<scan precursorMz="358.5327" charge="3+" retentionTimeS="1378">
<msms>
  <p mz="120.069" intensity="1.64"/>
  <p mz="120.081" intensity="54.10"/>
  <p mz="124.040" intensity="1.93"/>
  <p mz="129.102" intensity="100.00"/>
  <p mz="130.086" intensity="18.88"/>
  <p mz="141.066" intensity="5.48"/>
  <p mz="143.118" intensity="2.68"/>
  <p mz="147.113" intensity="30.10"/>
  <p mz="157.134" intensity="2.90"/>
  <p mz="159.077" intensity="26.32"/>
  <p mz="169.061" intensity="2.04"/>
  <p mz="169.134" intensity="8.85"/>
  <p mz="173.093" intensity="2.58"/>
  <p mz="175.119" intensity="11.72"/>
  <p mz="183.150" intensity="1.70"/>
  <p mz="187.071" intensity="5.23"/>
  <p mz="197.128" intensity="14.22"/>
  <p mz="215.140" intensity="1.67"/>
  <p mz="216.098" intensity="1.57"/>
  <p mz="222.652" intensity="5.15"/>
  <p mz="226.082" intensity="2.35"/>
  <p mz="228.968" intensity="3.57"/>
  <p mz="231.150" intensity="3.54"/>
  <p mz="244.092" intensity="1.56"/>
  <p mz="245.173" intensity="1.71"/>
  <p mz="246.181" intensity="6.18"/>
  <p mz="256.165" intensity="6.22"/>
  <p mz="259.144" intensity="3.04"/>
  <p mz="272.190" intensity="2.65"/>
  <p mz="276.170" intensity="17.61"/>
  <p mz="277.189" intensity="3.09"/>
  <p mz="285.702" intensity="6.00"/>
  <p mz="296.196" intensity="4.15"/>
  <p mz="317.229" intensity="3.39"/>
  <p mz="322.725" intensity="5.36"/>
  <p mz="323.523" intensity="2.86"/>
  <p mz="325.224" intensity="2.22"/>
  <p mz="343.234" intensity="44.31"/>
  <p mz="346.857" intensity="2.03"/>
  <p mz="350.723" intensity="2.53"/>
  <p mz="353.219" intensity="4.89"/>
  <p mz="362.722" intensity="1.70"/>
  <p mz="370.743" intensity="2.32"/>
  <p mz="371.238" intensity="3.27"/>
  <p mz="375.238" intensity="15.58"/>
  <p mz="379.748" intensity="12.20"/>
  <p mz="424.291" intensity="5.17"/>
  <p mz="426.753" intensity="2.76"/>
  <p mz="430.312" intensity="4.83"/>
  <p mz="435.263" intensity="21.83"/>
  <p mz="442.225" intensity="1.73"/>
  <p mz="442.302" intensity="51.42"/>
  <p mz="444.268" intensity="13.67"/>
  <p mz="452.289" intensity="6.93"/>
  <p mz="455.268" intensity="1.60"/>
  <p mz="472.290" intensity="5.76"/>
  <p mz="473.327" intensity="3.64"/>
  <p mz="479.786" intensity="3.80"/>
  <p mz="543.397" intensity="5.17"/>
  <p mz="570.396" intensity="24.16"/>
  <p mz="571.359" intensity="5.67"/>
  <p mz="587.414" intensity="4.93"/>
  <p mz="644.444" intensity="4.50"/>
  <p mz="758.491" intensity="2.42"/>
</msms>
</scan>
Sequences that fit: {"DAENTLIK[+14.0157]R": 0.90}
Mods: methylation on K8
Chemical formula: C45H80N14O16
Bonds covered: 8 of 8
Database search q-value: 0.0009
Residues whose order the peaks leave open: none
Assigned peaks:
159.077,a2
169.061,b2-H2O
175.119,y1
187.071,b2
317.229,y2
322.725,y5(2+)
370.743,y6-H2O(2+)
371.238,y6-NH3(2+)
379.748,y6(2+)
430.312,y3
435.263,y7-H2O(2+)
444.268,y7(2+)
479.786,y8(2+)
543.397,y4
644.444,y5
758.491,y6

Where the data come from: Recorded for this sample: organism: Metallosphaera javensis; material: whole cells; treatment: none (host monoculture). Digestion enzyme: trypsin. Acquisition: HCD on Orbitrap Exploris 480.